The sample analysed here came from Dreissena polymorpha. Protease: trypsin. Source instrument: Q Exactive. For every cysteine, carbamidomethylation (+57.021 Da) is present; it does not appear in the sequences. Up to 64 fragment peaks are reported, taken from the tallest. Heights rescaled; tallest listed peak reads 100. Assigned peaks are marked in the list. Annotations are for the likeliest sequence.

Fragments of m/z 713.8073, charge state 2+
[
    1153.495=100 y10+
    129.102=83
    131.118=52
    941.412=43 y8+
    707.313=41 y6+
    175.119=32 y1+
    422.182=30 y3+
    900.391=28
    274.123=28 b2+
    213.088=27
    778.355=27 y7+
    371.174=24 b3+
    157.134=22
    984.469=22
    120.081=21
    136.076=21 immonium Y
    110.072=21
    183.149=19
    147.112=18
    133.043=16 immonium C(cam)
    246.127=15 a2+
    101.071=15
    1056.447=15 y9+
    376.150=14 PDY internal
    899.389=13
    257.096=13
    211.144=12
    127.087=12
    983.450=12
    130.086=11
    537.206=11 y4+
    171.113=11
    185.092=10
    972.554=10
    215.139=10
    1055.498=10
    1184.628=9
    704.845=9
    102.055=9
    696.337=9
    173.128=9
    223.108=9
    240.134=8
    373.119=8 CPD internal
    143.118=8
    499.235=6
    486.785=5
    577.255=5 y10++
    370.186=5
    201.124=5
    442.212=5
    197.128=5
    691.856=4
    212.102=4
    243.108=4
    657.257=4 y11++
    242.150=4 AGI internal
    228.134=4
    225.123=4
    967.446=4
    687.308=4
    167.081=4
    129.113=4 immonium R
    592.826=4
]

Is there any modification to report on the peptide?
No.

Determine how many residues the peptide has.
A total of 12 residues.

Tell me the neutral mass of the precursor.
The neutral mass is 1425.600 Da, from (m/z − 1.00728) × 2.

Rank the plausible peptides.
ICPDYAGIDSCR [near certain, 99%]

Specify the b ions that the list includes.
b2 and b3.